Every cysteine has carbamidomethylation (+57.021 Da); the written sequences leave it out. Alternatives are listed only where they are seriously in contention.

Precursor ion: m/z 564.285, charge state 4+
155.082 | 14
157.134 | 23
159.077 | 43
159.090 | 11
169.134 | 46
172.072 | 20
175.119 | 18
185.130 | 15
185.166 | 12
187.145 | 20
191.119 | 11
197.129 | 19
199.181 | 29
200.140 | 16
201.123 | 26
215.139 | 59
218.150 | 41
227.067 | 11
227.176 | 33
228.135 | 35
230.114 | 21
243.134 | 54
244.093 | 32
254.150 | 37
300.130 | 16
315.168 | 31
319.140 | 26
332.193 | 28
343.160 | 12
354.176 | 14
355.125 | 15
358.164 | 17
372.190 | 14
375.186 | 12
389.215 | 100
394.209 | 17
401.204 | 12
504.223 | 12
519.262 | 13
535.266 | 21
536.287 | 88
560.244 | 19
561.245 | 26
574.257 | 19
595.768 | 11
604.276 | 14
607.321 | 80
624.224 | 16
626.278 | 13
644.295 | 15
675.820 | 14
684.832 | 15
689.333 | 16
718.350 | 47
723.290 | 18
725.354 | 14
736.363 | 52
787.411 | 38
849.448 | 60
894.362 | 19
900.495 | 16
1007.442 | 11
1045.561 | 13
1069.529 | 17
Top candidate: unassigned
Neutral mass: 2253.111 Da

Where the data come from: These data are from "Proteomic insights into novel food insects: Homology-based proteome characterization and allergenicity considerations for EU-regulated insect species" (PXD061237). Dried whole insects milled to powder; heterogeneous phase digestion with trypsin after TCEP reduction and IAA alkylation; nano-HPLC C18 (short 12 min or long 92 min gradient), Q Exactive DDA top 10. Sample conditions: material: dried whole insect powder. The peptides result from digestion with trypsin. Instrument: Q Exactive HF.